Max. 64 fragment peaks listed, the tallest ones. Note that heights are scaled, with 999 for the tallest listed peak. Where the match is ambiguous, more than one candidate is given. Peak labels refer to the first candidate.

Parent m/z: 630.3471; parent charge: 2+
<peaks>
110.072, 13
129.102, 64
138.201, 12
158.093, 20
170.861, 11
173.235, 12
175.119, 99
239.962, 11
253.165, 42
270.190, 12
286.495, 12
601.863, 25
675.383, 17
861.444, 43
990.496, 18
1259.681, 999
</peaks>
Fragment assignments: 158.093: y1-NH3 | 175.119: y1 | 253.165: b2-NH3 | 270.190: b2 | 675.383: y7 | 861.444: y8 | 990.496: y9 | 1259.681: parent
Proposed sequence: LREWAATLSGR [90%]
PTMs: none
Chemical formula: C55H90N18O16
Share of listed intensity explained: 89%
Bond coverage: 4 of 10
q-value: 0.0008
Taxon: Nitrososphaera viennensis

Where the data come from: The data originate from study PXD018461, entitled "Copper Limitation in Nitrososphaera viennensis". Source species: Nitrososphaera viennensis EN76. Conditions of this sample: strain: EN76; material: cells; treatment: copper limitation (TETA chelator); time: 13 days; extract: TRIzol protein extract. The proteins were cleaved with trypsin. Which instrument? Q Exactive Plus. The software merged each recognised isotope cluster into one peak at charge 1.